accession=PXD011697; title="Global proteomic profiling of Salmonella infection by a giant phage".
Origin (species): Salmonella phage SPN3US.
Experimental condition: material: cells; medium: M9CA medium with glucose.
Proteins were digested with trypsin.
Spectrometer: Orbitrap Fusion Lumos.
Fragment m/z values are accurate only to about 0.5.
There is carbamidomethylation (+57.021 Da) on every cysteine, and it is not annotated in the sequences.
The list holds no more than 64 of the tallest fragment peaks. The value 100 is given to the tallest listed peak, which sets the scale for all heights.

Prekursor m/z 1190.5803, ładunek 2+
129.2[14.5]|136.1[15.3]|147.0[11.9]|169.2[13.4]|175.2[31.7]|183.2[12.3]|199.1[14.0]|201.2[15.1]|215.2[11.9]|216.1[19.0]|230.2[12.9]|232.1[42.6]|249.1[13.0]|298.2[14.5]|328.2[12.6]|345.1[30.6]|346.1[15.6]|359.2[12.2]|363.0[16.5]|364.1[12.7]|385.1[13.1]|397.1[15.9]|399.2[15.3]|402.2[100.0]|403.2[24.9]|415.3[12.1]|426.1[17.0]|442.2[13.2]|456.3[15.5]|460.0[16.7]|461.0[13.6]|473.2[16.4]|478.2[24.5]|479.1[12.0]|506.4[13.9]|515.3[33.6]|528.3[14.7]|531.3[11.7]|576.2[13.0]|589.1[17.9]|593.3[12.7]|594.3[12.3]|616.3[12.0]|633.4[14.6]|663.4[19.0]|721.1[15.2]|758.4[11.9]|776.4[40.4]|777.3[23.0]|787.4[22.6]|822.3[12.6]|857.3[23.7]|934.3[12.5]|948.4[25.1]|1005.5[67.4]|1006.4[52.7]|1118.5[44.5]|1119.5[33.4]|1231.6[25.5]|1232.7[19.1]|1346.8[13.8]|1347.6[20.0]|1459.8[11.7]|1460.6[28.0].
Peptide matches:
1. NTM(+15.99)DN(+0.98)GATVLDILGGDNFIGLGR (confidence 0.70)
2. N(+0.98)TM(+15.99)DNGATVLDILGGDNFIGLGR (confidence 0.25)
Too few site-determining ions to place the modification firmly.
Measured neutral mass: 2379.146 Da
What each peak is for the leading candidate:
y1 +R 175.2
y2 +G 232.1
y4 +GL 402.2
y5 +I 515.3
y7 +NF 776.4
y9 +GD 948.4
y10 +G 1005.5
y11 +L 1118.5
y12 +I 1231.6
y12(2+) 616.3
y13 +D 1346.8
y14 +L 1459.8
b2 +NT 216.1
b3 +M(+15.99) 363.0
b4 +D 478.2
b7 +N(+0.98)GA 721.1
b8 +T 822.3
y3-NH3 328.2
y4-NH3 385.1
y7-H2O 758.4
b2-NH3 199.1
b4-H2O 460.0
b5-NH3 576.2
a13 1347.6
y3 or b3-H2O 345.1
y4 isotope 403.2
y7 isotope 777.3
y10 isotope 1006.4
y11 isotope 1119.5
y12 isotope 1232.7